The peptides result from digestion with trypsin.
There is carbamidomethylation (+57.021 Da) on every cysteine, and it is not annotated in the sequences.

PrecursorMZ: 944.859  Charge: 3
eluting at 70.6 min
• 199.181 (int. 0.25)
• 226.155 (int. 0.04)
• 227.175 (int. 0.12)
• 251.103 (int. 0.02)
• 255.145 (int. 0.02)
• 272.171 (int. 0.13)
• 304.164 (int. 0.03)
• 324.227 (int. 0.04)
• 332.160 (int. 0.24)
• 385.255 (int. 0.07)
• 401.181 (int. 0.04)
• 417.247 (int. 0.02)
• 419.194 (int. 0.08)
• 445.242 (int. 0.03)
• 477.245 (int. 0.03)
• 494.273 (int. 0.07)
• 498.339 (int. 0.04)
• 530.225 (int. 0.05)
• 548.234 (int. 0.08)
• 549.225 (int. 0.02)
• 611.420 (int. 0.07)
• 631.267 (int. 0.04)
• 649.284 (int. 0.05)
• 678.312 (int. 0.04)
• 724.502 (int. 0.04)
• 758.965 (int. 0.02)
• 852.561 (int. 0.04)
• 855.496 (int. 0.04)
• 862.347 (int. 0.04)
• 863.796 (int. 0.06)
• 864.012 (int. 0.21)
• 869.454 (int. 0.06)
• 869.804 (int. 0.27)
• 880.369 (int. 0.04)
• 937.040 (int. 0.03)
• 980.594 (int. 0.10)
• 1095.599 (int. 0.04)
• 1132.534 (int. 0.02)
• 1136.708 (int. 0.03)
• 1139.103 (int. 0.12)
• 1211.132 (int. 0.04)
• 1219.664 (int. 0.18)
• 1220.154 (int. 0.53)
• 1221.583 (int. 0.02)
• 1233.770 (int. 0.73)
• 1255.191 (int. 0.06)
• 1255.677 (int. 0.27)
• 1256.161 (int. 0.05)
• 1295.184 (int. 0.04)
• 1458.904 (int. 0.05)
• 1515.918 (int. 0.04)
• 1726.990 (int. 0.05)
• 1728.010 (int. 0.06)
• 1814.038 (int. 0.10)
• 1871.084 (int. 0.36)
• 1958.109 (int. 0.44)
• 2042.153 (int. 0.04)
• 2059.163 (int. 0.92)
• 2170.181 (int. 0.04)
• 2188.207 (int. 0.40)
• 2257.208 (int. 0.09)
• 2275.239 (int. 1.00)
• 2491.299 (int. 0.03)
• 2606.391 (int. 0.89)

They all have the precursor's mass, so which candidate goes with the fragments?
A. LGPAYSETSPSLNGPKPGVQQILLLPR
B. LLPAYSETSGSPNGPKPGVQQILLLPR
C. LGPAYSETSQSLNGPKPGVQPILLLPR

B, which is LLPAYSETSGSPNGPKPGVQQILLLPR. For the b and y ions, the match counts are 10 for A, 22 for B and 5 for C.

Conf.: high, 99%
Peak annotations: 272.171 -> y2; 385.255 -> y3; 498.339 -> y4; 611.420 -> y5; 724.502 -> y6; 852.561 -> y7; 1136.708 -> y10; 1233.770 -> y11; 1458.904 -> y13; 1515.918 -> y14; 864.012 -> y16^2+; 1814.038 -> y17; 1871.084 -> y18; 1958.109 -> y19; 2059.163 -> y20; 2188.207 -> y21; 2275.239 -> y22; 1219.664 -> y23^2+; 1255.191 -> y24^2+; 2606.391 -> y25; 227.175 -> b2; 324.227 -> b3; 255.145 -> y2-NH3; 855.496 -> y16-NH3^2+; 2042.153 -> y20-NH3; 2170.181 -> y21-H2O; 2257.208 -> y22-H2O; 1211.132 -> y23-NH3^2+; 2491.299 -> y24-H2O; 1295.184 -> y25-NH3^2+; 199.181 -> a2; 226.155 -> int(PK); 251.103 -> int(YS); 332.160 -> int(PAY); 419.194 -> int(PAYS); 445.242 -> int(LPAY); 494.273 -> int(PNGPK); 548.234 -> int(PAYSE); 649.284 -> int(PAYSET)